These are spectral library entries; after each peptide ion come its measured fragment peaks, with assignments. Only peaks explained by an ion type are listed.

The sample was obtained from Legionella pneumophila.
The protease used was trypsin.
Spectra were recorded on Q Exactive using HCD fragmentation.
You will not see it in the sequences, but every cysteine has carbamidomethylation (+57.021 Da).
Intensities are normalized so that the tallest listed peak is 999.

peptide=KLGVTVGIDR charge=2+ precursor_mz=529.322
175.119 317 y1
225.160 70 b2-NH3
242.186 103 b2
460.252 127 y4
559.320 80 y5
660.368 362 y6
759.436 83 y7
816.457 999 y8
929.542 563 y9
Reliability: very strong, 99%

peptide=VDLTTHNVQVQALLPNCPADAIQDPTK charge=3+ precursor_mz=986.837
101.072 171 immonium Q
200.103 118 int(QA)
212.103 277 int(PN)
228.135 264 int(VQ)
299.172 115 int(VQA)
313.187 106 int(QAL)
345.214 315 y3
372.134 462 int(PNC)
460.241 104 y4
504.760 272 b9^2
554.295 190 b10^2
588.300 125 y5
608.289 94 y11^2
618.324 455 b11^2
645.330 126 b12-NH3^2
653.843 905 b12^2
655.252 107 int(PNCPAD)
701.384 134 y6
713.837 549 y13^2
770.379 106 y14^2
772.422 262 y7
781.386 131 b7
880.454 208 b8
887.450 98 y8
1008.513 387 b9
1055.539 609 y10
1107.582 273 b10
1215.570 154 y11
1235.642 90 b11
1306.677 188 b12
1419.762 220 b13
1426.666 999 y13
1532.846 233 b14
Reliability: very strong, 99%

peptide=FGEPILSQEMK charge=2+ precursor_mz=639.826
102.055 194 immonium E
120.081 999 immonium F
129.102 132 y1-H2O
147.113 129 y1
177.102 188 a2
205.097 931 b2
334.140 150 b3
473.257 242 y8^2
622.285 261 y5
735.371 483 y6
848.456 140 y7
945.507 638 y8
Reliability: very strong, 99%

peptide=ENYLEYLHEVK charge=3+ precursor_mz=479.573
102.055 141 a1
110.072 134 immonium H
129.102 164 y1-H2O
130.086 110 y1-NH3
136.076 999 immonium Y
147.113 194 y1
215.139 152 int(LE-CO)
226.082 212 b2-H2O
243.134 125 int(LE)
244.093 66 b2
246.181 185 y2
249.160 302 int(YL-CO)
267.109 106 int(HE)
277.155 102 int(YL)
357.213 92 y3-H2O
366.177 208 int(HEV)
375.224 80 y3
380.193 69 int(LHE)
389.145 96 b3-H2O
394.719 99 y6^2
450.235 379 y7-H2O^2
459.240 98 y7^2
512.283 332 y4
515.782 93 y8^2
543.256 89 int(EYLH)
625.367 248 y5
788.430 242 y6
917.473 222 y7
Reliability: very strong, 99%